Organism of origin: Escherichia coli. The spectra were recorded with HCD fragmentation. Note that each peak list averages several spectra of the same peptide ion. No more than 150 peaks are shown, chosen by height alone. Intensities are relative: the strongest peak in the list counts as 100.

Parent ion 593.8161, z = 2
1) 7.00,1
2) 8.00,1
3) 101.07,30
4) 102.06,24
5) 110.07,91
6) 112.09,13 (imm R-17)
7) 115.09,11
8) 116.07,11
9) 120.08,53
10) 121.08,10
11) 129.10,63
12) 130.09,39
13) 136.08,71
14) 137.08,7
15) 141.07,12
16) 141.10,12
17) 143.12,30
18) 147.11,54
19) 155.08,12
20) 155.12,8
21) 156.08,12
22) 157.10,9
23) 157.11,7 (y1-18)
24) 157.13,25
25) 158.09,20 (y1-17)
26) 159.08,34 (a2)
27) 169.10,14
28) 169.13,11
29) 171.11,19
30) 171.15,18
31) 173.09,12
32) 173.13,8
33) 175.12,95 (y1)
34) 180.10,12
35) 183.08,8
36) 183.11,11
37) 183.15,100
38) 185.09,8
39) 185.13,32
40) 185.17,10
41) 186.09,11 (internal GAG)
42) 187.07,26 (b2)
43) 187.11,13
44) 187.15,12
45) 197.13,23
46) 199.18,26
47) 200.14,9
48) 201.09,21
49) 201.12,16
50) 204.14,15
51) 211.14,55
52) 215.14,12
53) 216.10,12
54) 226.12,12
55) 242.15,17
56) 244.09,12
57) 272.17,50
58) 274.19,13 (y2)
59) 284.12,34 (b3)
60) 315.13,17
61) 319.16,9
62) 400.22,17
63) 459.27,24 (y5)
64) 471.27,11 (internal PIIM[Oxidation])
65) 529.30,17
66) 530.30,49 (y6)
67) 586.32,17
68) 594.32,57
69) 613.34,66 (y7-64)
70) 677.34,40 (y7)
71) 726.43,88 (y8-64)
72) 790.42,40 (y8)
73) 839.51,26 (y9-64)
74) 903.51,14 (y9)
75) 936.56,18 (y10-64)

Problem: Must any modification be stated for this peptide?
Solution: Yes: oxidation on M6.

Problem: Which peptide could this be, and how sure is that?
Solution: DAPIIM[Oxidation]AGAGVR [high, 99%]

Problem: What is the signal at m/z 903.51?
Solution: m/z 903.51 is due to y9, that is, the last 9 residues (IIMAGAGVR), charge 1+.

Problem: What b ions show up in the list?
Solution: b2 and b3.

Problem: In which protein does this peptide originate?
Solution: PF03932 family protein CutC (cutC, P67826), residues 169 to 180.

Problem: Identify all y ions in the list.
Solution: y1, y2, y5, y6, y7, y8 and y9.